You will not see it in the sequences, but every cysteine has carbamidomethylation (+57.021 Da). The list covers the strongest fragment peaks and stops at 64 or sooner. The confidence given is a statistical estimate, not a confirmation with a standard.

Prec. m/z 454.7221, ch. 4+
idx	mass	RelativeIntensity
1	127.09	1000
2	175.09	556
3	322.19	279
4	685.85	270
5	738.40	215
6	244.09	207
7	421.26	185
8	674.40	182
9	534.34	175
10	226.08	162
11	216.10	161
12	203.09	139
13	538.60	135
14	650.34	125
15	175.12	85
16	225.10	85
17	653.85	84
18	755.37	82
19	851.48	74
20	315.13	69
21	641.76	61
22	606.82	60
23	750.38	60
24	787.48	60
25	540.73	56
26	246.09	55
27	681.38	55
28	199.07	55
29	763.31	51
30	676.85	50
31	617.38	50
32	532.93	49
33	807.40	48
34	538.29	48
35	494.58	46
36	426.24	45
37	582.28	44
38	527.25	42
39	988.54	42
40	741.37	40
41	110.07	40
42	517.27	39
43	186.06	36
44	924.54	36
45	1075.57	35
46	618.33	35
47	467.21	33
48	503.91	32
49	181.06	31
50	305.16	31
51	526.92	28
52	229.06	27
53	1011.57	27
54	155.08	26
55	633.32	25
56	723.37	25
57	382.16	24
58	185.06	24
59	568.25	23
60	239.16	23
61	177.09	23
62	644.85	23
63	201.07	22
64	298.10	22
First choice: AMNEASHSHLGM[Oxidation]LVFR (99%)
Modified residues: oxidation on M12
Molecular formula: C77H122N24O23S2
Theoretical neutral mass: 1814.8556 Da
Protein match: Chondroitin sulfate N-acetylgalactosaminyltransferase 2 (CSGALNACT2, Q8N6G5)
Protein's organism: Homo sapiens
Residues whose order the peaks leave open: none
Fragment ions: imm H (110.07), a2+ (175.09), y1+ (175.12), b2+ (203.09), int(NE-CO) (216.10), int(SH) (225.10), int(NE-H2O) (226.08), int(NE) (244.09), int(MN) (246.09), y2-NH3+ (305.16), int(NEA) (315.13), y2+ (322.19), y3+ (421.26), y7++ (426.24), y4+ (534.34), y9++ (538.29), y14+++ (538.60), b11++ (568.25), y15+++ (582.28), y10++ (606.82), y5-CH4SO+ (617.38), y11++ (650.34), y12-CH4SO++ (653.85), y6-CH4SO+ (674.40), y12-H2O++ (676.85), y5+ (681.38), y12++ (685.85), y6+ (738.40), y13-H2O++ (741.37), y13++ (750.38), y7-CH4SO+ (787.48), y14++ (807.40), y7+ (851.48), y8-CH4SO+ (924.54), y8+ (988.54), y9-CH4SO+ (1011.57), y9+ (1075.57)

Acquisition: The sample was sourced from Homo sapiens. Cleaved with trypsin. Fragmentation type: HCD.